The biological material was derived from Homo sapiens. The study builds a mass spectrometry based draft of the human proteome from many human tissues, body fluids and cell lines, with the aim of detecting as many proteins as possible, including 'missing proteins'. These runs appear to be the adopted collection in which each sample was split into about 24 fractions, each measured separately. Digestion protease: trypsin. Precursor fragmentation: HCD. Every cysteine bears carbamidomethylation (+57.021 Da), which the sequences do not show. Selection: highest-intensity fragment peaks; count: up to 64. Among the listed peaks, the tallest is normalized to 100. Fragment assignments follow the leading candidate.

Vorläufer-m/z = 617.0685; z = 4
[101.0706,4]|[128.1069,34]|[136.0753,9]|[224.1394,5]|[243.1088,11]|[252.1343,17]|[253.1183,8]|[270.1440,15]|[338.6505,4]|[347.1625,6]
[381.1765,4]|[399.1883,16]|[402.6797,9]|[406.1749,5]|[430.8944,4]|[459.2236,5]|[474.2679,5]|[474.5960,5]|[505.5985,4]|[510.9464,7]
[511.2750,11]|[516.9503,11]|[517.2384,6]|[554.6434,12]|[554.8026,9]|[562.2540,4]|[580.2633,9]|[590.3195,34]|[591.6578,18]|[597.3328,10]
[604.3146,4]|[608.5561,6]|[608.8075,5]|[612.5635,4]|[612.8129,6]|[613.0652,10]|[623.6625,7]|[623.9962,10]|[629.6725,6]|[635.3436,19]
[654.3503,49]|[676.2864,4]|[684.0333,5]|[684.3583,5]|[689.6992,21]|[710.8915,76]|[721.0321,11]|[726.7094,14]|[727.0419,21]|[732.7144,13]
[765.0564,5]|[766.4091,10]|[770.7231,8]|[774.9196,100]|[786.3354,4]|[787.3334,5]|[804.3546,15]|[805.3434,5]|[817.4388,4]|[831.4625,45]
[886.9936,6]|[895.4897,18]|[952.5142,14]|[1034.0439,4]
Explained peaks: 554.8026 y9^2, 590.3195 y10^2, 654.3503 y11^2, 710.8915 y12^2, 474.2679 y12^3, 774.9196 y13^2, 516.9503 y13^3, 831.4625 y14^2, 554.6434 y14^3, 895.4897 y15^2, 597.3328 y15^3, 952.5142 y16^2, 635.3436 y16^3, 1034.0439 y17^2, 689.6992 y17^3, 732.7144 y18^3, 770.7231 y19^3, 270.1440 b2, 399.1883 b3, 562.2540 b4, 676.2864 b5, 804.3546 b6, 766.4091 y13-NH3^2, 252.1343 b2-H2O, 253.1183 b2-NH3, 381.1765 b3-H2O, 786.3354 b6-H2O, 787.3334 b6-NH3, 128.1069 a1, 612.5635 prec-H2O^4, 612.8129 prec-NH3^4, 243.1088 internal-NQ, 406.1749 internal-YNQ, 101.0706 imm Q, 136.0753 imm Y, 613.0652 prec-NH3^4 iso1
First choice: [Acetyl]-LNEYNQLQLQAAHAQEQIRR
ID confidence: 0.99
Precursor mass error: -5.0 ppm
Backbone bonds with an ion: 11 of 19
Protein match: Alpha-S1-casein (CSN1S1, P47710)
Position in protein: 106-125
Species: Homo sapiens
Measured neutral mass: 2464.245 Da
Stretches of unproven order: A12-R20